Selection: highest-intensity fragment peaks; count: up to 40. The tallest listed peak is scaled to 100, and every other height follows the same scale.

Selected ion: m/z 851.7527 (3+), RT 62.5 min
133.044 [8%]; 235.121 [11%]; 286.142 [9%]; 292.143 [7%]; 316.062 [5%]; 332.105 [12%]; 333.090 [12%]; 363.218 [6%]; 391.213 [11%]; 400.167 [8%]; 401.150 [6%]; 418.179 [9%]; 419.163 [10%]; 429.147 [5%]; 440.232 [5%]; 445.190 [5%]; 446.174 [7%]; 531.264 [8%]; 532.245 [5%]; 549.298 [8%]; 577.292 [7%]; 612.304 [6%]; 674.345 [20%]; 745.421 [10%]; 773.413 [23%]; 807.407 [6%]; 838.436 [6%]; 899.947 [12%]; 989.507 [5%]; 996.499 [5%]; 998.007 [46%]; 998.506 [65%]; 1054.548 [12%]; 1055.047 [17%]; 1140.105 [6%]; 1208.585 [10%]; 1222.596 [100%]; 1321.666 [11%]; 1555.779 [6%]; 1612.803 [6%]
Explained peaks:
y11 1222.596
y18(2+) M+1 998.506
y18(2+) 998.007
int PVWGPH 674.345
y19(2+) M+1 1055.047
y19(2+) 1054.548
b3 333.090
y16(2+) 899.947
int PH 235.121
y12 1321.666
int GPHV 391.213
int N[+0.9840]GL 286.142
a4 418.179
a1 133.044
b4 446.174
int GPH 292.143
y14 1555.779
y15 1612.803
y7 838.436
int PESAF 532.245
y9 996.499
int PVWG 440.232
b3-17 316.062
b4-17 429.147
Peptide call: C[+57.0215]N[+0.9840]GLLPVWGPHVPESAFATC[+57.0215]LAR
Posterior probability: 80%
Precursor neutral mass: 2552.236 Da

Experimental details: Digestion was done with trypsin. Spectra from Orbitrap Exploris 480, fragmentation method HCD.